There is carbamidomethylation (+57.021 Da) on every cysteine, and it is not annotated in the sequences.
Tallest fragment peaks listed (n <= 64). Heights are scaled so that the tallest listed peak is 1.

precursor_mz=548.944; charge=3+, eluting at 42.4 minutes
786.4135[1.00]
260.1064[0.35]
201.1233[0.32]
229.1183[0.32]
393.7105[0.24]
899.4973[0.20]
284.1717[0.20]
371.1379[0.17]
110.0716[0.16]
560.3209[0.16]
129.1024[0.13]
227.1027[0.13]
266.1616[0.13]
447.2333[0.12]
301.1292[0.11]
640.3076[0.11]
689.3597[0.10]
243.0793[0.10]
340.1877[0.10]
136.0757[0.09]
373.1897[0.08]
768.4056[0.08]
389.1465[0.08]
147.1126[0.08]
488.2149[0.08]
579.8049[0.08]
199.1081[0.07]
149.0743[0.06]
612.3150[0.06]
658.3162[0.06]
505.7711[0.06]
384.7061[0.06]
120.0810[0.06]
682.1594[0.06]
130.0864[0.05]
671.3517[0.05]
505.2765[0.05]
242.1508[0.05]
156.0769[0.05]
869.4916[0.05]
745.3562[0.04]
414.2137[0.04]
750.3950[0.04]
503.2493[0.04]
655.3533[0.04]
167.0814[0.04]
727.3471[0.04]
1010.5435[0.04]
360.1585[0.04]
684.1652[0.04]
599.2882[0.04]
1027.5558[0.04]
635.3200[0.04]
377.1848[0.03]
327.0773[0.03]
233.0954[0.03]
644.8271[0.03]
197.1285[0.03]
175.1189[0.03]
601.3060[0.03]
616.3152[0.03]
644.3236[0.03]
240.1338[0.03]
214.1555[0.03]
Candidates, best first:
1. EKVEMQLPELYHK picked at isotope +1	90%
Modified residues: none
Molecular formula: C74H118N18O22S
Theoretical neutral mass: 1642.8389 Da
Cleavages seen: 10 of 12
From protein: Voltage-gated potassium channel subunit beta-3 (KCNAB3, O43448)
Taxon: Homo sapiens
Neutral mass: 1643.810 Da (M+1 peak)
Assignments: 110.0716 Imm-H | 129.1024 y1-H2O | 130.0864 y1-NH3 | 136.0757 Imm-Y | 147.1126 y1 | 199.1081 internal-PE-CO | 201.1233 internal-VE-CO | 214.1555 internal-QL-CO | 227.1027 internal-PE | 229.1183 internal-VE | 240.1338 b2-H2O | 242.1508 internal-QL | 260.1064 internal-MQ | 266.1616 y2-H2O | 284.1717 y2 | 301.1292 internal-YH | 340.1877 b3-NH3 | 360.1585 internal-VEM | 371.1379 internal-EMQ-H2O | 373.1897 internal-MQL | 384.7061 y6-H2O++ | 389.1465 internal-EMQ | 393.7105 y6++ | 414.2137 internal-LYH | 447.2333 y3 | 488.2149 internal-VEMQ | 503.2493 internal-PELY | 505.2765 y8-H2O++ | 505.7711 y8-NH3++ | 560.3209 y4 | 579.8049 y9++ | 599.2882 b5-H2O | 635.3200 y10-H2O++ | 640.3076 internal-PELYH | 644.3236 y10++ | 644.8271 y10++ isotope | 671.3517 y5-H2O | 689.3597 y5 | 727.3471 b6-H2O | 745.3562 b6 | 768.4056 y6-H2O | 786.4135 y6 | 899.4973 y7 | 1027.5558 y8

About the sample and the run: Organism(s): Homo sapiens. The protein sample was treated with trypsin for digestion. MS2 fragmentation method: HCD.